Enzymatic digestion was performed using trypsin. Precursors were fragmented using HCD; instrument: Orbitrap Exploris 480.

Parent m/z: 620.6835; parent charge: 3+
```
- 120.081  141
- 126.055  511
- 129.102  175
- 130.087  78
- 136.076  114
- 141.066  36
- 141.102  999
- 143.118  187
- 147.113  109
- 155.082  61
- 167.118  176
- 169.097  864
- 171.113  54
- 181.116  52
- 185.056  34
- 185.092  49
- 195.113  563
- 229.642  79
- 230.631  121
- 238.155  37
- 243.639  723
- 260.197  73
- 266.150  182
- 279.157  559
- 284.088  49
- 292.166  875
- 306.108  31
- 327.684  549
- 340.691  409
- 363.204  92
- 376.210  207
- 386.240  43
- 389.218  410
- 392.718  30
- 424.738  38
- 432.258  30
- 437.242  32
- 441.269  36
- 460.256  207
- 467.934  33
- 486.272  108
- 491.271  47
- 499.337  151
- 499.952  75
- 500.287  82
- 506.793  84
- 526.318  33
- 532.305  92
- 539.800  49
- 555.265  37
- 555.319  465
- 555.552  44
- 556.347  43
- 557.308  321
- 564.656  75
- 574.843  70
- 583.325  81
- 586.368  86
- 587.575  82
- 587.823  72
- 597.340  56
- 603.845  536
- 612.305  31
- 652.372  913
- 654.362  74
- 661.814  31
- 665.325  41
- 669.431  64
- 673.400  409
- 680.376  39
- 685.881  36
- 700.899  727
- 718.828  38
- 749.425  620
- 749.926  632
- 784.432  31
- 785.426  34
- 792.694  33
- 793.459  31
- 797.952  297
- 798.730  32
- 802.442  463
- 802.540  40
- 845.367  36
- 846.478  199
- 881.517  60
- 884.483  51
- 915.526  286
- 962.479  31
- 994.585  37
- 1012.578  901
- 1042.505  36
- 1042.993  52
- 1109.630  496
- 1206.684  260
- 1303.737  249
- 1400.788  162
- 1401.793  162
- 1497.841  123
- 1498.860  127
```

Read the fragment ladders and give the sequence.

A precursor at m/z 620.6835 with charge 3+ means a neutral mass of 1859.029 Da.

The y ions, taken from the C-terminus, build up from water plus a proton (19.018):
y1 147.113: +128.095 = K
y ion 499.337: +352.224 = unidentified residues
y ion 586.368: +87.031 = S
y ion 673.400: +87.032 = S
y ion 802.442: +129.042 = E
y ion 915.526: +113.084 = L/I
y ion 1012.578: +97.052 = P
y ion 1109.630: +97.052 = P
y ion 1206.684: +97.054 = P
y ion 1303.737: +97.053 = P
y ion 1400.788: +97.051 = P
y ion 1497.841: +97.053 = P
Taking the last y ion from MH+ leaves 362.19 = unidentified residues

b series from the N-terminal end, starting value H+ (1.007):
b2 169.097: +168.090 = possibly A + P (order not shown)
b3 266.150: +97.053 = P
b4 363.204: +97.054 = P
b5 460.256: +97.052 = P
b6 557.308: +97.052 = P
b7 654.362: +97.054 = P

What the steps support is [168.090 Da]PPPPPPPPLESS[352.224 Da]K; they leave the rest open. Mass does not tell L from I, so L stands for either.

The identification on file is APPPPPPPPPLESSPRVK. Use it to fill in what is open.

- AP: calculated 168.090, observed 168.090
- PRV: calculated 352.222, observed 352.224
The whole peptide comes to 1859.031 Da, against 1859.029 measured.

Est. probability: 90%
Other contenders: PAPPPPPPPPLESSPRVK (10%)
Identified fragments (top candidate): a_2 (141.102) | y_12++ (652.372) | y_9 (1012.578) | int PPP (292.166) | b_2 (169.097) | y_13++ (700.899) | y_14++ M+1 (749.926) | y_14++ (749.425) | int PP (195.113) | y_11++ (603.845) | y_10 (1109.630) | y_10++ (555.319) | y_7 (802.442) | int PPPP (389.218) | y_6 (673.400) | b_6 (557.308) | y_15++ (797.952) | y_8 (915.526) | y_11 (1206.684) | y_12 (1303.737) | b_5 (460.256) | y_16++ (846.478) | b_3 (266.150) | int PP-CO (167.118) | y_1-H2O (129.102) | y_13 M+1 (1401.793) | y_13 (1400.788) | y_4 (499.337) | y_14 (1497.841) | y_1 (147.113) | int PPPPP (486.272) | b_4 (363.204) | y_15+++ (532.305) | y_5 (586.368) | y_9++ (506.793) | int PPPPPP (583.325) | y_1-NH3 (130.087) | y_16+++ (564.656) | b_7 (654.362) | int SP (185.092) | a_3 (238.155) | int PPLE (437.242) | y_7-H2O (784.432) | a_5 (432.258) | y_7-H2O++ (392.718)